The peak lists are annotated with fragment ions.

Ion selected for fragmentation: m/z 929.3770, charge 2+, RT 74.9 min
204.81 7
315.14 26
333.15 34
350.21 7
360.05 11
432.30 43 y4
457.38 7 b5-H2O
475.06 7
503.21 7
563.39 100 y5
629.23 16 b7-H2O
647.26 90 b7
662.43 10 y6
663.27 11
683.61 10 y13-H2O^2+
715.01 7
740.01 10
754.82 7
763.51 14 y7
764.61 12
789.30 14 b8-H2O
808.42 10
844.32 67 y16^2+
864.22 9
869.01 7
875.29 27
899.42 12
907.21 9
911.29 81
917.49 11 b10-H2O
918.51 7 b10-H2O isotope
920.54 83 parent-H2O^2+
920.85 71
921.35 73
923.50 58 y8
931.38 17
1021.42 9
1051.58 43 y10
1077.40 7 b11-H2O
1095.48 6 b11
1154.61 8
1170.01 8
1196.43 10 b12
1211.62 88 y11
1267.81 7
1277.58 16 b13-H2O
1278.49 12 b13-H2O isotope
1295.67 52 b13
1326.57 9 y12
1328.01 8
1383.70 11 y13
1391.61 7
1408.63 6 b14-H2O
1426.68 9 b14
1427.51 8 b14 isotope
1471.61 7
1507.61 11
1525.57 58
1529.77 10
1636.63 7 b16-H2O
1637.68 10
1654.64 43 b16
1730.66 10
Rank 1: LGC(cam)GSGDC(cam)GAC(cam)TVMIDGK
Match confidence: 99%
Modifications: carbamidomethylation on C3, carbamidomethylation on C8 and carbamidomethylation on C11
Molecular formula: C71H120N22O28S4
Precursor error: -7.0 ppm
Share of listed intensity explained: 58%
Bond coverage: 11 of 17
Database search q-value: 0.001
From protein: Carbon monoxide dehydrogenase (DSCO28_25580, A0A5K7ZIN8)
Residues whose order the peaks leave open: L1-G2, C3-S5, G9-A10, I15-D16, G17-K18

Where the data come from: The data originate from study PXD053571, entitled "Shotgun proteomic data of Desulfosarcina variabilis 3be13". Species sampled: Desulfosarcina variabilis str. Montpellier. Sample details: strain: 3be13; material: cell pellet. The protease here was trypsin. Acquisition was done on Bruker Daltonics amaZon series. MS2 resolution: low (0.5 m/z tolerance).